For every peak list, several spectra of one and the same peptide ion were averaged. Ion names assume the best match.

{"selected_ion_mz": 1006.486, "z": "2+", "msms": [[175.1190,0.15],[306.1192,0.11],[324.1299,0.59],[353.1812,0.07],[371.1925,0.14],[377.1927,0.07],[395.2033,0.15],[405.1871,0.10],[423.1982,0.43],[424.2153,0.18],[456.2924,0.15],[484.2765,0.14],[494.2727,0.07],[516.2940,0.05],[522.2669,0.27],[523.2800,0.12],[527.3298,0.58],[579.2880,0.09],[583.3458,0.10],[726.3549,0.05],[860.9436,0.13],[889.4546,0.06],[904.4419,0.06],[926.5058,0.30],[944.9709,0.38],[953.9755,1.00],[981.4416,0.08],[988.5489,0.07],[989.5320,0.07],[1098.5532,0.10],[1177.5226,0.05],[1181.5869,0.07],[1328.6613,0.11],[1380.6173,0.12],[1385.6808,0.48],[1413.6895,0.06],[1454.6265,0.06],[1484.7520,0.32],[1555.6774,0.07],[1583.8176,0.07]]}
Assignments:
* 175.12 = y1
* 456.29 = y4
* 527.33 = y5
* 926.51 = y9
* 1098.55 = y11
* 324.13 = b3
* 423.20 = b4
* 522.27 = b5
* 579.29 = b6
* 726.35 = b7
* 904.44 = y17-H2O++
* 306.12 = b3-H2O
* 405.19 = b4-H2O
* 395.20 = a4
* 494.27 = a5
Putative peptide: EGHVVGFM(+57.02)GDGINDAPALR
P(correct): 90%
Also possible: EGHVVGFMGD(+57.02)GINDAPALR (confidence 5%)
The peaks do not settle the modification site.
Mods: carbamidomethylation on M8 | Molecular formula: C86H134N26O28S | Intensity explained: 44% | Bond coverage: 10 of 18 | Residues the ladder does not order: E1-H3, G9-D10, G11-D14, P16-L18

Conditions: Sample source (organism): Escherichia coli. Method used for fragmentation: HCD.